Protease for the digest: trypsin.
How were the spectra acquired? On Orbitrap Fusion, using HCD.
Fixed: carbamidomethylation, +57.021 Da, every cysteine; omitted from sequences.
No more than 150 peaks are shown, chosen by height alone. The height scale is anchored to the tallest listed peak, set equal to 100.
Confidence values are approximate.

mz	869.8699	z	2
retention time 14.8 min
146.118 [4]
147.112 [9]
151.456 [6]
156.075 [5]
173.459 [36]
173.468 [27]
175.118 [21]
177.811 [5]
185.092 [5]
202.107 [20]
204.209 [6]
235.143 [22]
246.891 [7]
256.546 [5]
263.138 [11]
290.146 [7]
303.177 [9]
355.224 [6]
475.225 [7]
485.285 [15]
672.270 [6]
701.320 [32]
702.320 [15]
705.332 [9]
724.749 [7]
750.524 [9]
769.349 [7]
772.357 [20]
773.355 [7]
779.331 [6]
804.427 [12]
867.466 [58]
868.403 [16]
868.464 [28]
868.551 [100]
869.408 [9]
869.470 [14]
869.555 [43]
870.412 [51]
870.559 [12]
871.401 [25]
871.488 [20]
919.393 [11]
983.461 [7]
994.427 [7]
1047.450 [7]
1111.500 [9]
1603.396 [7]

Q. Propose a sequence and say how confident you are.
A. VYGEDGAQM[Oxidation]APENADR, 99%

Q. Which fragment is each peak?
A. y1 = 175.118; a2 = 235.143; b2 = 263.138; y2 = 290.146; y4 = 475.225; y6 = 701.320; y6 isotope = 702.320; y7 = 772.357; y7 isotope = 773.355; y8 = 919.393; y9 = 1047.450